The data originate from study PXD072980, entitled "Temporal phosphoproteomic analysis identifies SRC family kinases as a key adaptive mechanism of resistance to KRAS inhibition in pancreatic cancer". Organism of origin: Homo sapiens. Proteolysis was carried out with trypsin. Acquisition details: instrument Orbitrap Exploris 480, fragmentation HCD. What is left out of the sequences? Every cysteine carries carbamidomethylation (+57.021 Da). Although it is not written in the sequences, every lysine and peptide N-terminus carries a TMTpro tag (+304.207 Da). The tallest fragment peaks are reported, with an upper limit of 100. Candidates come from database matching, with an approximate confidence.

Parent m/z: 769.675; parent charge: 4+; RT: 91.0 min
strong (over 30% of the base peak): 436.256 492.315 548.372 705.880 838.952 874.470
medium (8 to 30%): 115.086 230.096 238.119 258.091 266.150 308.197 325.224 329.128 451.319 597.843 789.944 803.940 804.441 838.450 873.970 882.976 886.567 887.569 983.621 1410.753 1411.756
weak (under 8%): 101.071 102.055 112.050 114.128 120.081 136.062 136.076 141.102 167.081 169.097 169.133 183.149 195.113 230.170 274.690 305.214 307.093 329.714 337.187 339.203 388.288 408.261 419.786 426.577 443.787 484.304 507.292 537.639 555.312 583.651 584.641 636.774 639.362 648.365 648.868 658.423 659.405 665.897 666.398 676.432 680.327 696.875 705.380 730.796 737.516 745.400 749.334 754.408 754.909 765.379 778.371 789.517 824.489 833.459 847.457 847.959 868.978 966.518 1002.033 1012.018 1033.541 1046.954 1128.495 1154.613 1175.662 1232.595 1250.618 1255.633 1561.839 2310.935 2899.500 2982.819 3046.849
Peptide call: KTY(ph)ITDPVSAPCAPPLQPK - 99%
Modified residues: phosphorylation on Y3
Formula: C118[13C]21H227N26[15N]6O40PS
Monoisotopic mass: 3074.6697 Da
Intensity explained: 76%
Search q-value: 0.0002
Fragment annotation:
imm. Q	101.07
imm. Y	136.08
internal AP-28	141.10
internal AP	169.10
internal PP	195.11
internal PC-28	230.10
internal PC	258.09
internal APP	266.15
y2(2+)	274.69
cleaved tag	305.21
internal PPL	308.20
internal APC	329.13
internal PLQ	339.20
b2(2+)	419.79
internal PPLQ	436.26
y5(2+)	443.79
y1	451.32
y6(2+)	492.32
y2	548.37
b4(2+)	597.84
b5-18(2+)	639.36
b5(2+)	648.37
b5(2+) 13C	648.87
y3-18	658.42
y3-17	659.41
y3	676.43
b6-18(2+)	696.88
b6(2+)	705.88
b1	737.52
b7-18(2+)	745.40
b7(2+)	754.41
b7(2+) 13C	754.91
y4	789.52
b8(2+)	803.94
b8(2+) 13C	804.44
b9-18(2+)	838.45
b9-18(2+) 13C	838.95
b9(2+)	847.46
b9(2+) 13C	847.96
b10-18(2+)	873.97
b10-18(2+) 13C	874.47
b10(2+)	882.98
y5	886.57
y5 13C	887.57
y6	983.62
b6	1410.75
b6 13C	1411.76